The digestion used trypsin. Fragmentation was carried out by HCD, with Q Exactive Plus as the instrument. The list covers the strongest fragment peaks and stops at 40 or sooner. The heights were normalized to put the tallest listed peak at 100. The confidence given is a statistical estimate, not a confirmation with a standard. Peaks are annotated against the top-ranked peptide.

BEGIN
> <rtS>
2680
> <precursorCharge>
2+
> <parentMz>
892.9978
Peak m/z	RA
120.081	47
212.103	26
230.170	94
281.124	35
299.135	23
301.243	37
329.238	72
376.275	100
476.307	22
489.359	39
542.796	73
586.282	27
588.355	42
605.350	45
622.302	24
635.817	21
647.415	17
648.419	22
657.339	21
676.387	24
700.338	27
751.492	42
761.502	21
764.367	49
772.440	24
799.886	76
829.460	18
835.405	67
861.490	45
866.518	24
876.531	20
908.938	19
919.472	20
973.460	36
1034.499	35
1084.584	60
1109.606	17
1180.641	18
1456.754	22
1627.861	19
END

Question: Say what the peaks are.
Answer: imm. F 120.081, whole tag 230.170, a1 301.243, b1 329.238, y1 376.275, b2 476.307, y2 489.359, b3 605.350, b4 676.387, y4 751.492, y5 866.518, b7 919.472, b8 1034.499, y8 1109.606, y9 1180.641, y11 1456.754

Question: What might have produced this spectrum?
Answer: (tmt)-VFEAGADDYVLK(tmt)
Match confidence: 0.99